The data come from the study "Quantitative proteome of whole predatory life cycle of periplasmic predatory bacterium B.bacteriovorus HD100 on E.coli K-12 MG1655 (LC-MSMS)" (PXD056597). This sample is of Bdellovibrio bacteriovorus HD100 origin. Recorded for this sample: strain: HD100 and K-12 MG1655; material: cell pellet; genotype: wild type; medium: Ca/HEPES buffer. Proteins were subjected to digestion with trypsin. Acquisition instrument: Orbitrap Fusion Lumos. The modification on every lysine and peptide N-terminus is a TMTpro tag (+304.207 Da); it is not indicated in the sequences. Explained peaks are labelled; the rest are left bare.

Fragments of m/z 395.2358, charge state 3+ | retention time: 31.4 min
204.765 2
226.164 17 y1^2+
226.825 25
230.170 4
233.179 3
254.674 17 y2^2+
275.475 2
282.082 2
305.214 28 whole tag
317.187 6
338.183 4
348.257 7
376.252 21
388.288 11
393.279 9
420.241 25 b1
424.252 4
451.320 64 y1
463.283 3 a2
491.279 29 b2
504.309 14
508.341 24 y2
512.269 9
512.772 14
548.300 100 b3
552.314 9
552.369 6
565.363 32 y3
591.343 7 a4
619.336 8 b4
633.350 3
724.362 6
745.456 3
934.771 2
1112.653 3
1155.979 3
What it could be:
1. DAGAGGK (prob. 99%)
Modifications: only the fixed ones
Molecular formula: C38[13C]14H88N10[15N]4O16
Precursor error: +0.2 ppm
Explained intensity: 67%
Cleavages seen: 6 of 6
Source protein: Hypothetical abductin-like protein (Bd0834, Q6MPL5)
Location: 553-559
Observed mass: 1182.686 Da